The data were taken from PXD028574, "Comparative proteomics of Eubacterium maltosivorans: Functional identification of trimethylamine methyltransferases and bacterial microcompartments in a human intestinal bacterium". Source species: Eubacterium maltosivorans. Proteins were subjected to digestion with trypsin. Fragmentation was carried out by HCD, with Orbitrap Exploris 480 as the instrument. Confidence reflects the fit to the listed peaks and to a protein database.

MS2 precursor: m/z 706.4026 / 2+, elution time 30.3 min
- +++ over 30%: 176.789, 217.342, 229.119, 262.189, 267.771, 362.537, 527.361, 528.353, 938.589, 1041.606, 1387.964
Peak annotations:
527.361 y5
938.589 y9
1041.606 y10 +C
229.119 b2 +VE
Putative peptide: VEAACNALLPVAIK
Probability: 0.90
Formula: C63H110N16O18S
Backbone bonds with an ion: 4 of 13
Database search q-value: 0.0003
Protein: Uroporphyrinogen decarboxylase (CPZ25_002775, A0A4P9C6Q8)
Species: Eubacterium maltosivorans
Residues whose order the peaks leave open: V1-E2, N6-L9, P10-K14